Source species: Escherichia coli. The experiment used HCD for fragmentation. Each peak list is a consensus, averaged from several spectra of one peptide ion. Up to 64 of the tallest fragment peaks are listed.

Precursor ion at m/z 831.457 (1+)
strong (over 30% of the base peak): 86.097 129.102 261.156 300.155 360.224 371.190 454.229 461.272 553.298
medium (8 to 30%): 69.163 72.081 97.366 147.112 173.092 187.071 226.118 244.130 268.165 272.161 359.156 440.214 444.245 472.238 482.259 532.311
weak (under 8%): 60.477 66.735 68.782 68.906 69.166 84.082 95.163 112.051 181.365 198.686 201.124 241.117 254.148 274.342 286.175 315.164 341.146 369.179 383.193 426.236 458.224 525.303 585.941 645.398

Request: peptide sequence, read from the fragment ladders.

Precursor (1+) at m/z 831.457: neutral mass 830.450 Da.

The y ions, taken from the C-terminus, build up from water plus a proton (19.018):
y1 147.112: +128.094 = K
y2 261.156: +114.044 = N
y3 360.224: +99.068 = V
y4 461.272: +101.048 = T
y5 532.311: +71.039 = A
y6 645.398: +113.087 = L/I
Final y -> MH+: 186.06 = tentatively A + D, or E + G, order unknown

b series, reading in from the N-terminus, initial value a proton (1.007):
b? 187.071: +186.064 = tentatively W, or A + D, or E + G, order unknown
b? 300.155: +113.084 = L/I
b? 371.190: +71.035 = A
b? 472.238: +101.048 = T
From the end of the b ladder to the whole peptide (MH+, less water): 341.21 = residues not identified by this step

Partial sequence: [186.064 Da]LATVNK. Each L may be isoleucine.

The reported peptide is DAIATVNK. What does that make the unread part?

DA weighs 186.064, for the gap of 186.064.
Calculated mass 830.450 Da; observed 830.450 Da.

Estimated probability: 99%
Explained peaks: 86.097 -> Imm-L/I | 261.156 -> y2 | 300.155 -> b3 | 454.229 -> b5-H2O | 461.272 -> y4 | 360.224 -> y3 | 129.102 -> y1-H2O | 553.298 -> b6-H2O | 371.190 -> b4 | 532.311 -> y5 | 472.238 -> b5 | 187.071 -> b2 | 147.112 -> y1 | 444.245 -> y4-NH3 | 72.081 -> Imm-V | 173.092 -> int AT | 272.161 -> a3 | 268.165 -> int IAT-H2O | 201.124 -> int TV | 315.164 -> int TVN | 84.082 -> Imm-K-NH3 | 645.398 -> y6 | 286.175 -> int IAT